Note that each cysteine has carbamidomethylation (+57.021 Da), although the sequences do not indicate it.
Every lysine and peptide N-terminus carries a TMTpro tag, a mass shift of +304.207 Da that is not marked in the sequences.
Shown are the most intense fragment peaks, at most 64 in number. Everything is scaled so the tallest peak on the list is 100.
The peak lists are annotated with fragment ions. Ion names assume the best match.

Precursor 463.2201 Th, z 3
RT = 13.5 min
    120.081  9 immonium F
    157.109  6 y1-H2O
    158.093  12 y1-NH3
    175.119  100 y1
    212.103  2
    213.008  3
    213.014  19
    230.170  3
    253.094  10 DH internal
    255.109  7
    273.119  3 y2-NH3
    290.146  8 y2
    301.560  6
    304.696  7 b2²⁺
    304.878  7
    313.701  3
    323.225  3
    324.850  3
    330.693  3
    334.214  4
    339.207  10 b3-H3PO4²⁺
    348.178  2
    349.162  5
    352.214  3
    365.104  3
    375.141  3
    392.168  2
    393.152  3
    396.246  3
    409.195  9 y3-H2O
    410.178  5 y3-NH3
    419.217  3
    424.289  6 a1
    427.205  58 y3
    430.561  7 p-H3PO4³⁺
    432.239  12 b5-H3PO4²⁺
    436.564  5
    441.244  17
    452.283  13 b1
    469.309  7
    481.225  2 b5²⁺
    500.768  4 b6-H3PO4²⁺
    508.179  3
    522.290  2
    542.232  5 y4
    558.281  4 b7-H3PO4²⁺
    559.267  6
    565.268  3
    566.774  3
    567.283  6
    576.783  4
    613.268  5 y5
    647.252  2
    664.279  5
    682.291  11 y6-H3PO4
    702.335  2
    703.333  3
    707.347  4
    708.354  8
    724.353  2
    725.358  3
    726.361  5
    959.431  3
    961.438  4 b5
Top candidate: FRS(ph)ADHDR
Reliability: 99%
Formula: C49[13C]7H88N17[15N]2O20P
Monoisotopic mass: 1386.6366 Da
Precursor mass error: +1.3 ppm
Explained intensity: 63%
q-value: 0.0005
Protein match: Ras/Rap GTPase-activating protein SynGAP (Syngap1, F6SEU4)
Position in protein: 163-170
Species: Mus musculus
Measured neutral mass: 1386.638 Da
Order not shown by the fragments: none

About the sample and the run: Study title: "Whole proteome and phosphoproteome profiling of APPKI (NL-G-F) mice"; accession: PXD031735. The sample was taken from Mus musculus. The sample: material: brain. Enzyme used for proteolysis: trypsin. Instrument = Q Exactive HF; fragmentation = HCD.